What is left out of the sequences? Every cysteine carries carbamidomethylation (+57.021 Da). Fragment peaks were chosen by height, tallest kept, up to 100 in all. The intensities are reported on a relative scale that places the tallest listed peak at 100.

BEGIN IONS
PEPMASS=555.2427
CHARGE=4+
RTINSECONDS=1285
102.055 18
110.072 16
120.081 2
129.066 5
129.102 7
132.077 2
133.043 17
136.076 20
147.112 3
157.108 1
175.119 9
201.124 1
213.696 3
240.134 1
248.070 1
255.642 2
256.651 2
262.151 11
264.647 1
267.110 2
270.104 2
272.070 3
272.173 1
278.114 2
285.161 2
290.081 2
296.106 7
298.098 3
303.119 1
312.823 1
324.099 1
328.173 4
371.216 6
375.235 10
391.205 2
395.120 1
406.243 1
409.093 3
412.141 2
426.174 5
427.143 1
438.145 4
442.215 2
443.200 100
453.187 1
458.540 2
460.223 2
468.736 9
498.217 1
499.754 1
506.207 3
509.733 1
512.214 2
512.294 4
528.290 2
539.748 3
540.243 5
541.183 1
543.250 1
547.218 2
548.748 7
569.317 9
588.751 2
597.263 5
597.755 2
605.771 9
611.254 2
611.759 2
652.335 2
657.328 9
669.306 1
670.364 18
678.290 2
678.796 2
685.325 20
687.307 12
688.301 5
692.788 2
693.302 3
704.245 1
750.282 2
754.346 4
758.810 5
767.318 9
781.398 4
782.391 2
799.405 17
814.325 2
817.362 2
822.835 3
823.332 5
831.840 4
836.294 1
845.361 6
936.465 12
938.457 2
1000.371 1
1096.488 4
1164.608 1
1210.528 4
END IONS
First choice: RGGGDIECYNCHETGHISR (confidence 99%)
Modified residues: only the fixed ones
Chemical formula: C88H136N32O32S2
Theoretical neutral mass: 2216.9440 Da
Bond coverage: 15 of 18
Measured neutral mass: 2216.942 Da
Order not shown by the fragments: R1-G4
Fragment annotation: b5 = 443.200; b7 = 685.325; imm Y = 136.076; imm E = 102.055; y6 = 670.364; imm C(cam) = 133.043; y7 = 799.405; imm H = 110.072; y8 = 936.465; y11++ = 687.307; y2 = 262.151; y3 = 375.235; y8++ = 468.736; y5 = 569.317; y1 = 175.119; y10++ = 605.771; y12++ = 767.318; a7 = 657.328; y9++ = 548.748; internal CY-CO = 296.106; b8 = 845.361; y12-NH3++ = 758.810; b5-NH3 = 426.174; y13-NH3++ = 823.332; y9-NH3++ = 540.243; y10-NH3++ = 597.263; internal CYN = 438.145; y7-H2O = 781.398; y9 = 1096.488; b4 = 328.173; y4 = 512.294; y13++ = 831.840; y10 = 1210.528; y13-H2O++ = 822.835; internal CH = 298.098; internal EC-H2O = 272.070; y9-H2O++ = 539.748; internal HE = 267.110; internal EC = 290.081; internal YN = 278.114; y11-NH3++ = 678.796; y4++ = 256.651; y11+++ = 458.540; y5++ = 285.161; a8 = 817.362; y8-NH3++ = 460.223; internal NCH = 412.141; internal CH-CO = 270.104; y7-H2O++ = 391.205; y1-H2O = 157.108; internal CY = 324.099; internal NCHE = 541.183; y8+++ = 312.823; internal CHE = 427.143; internal IS = 201.124

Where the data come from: This sample is of Dreissena rostriformis bugensis origin. The sample: material: digestive gland. Cleavage enzyme: trypsin. Note that the instrument was Q Exactive HF-X.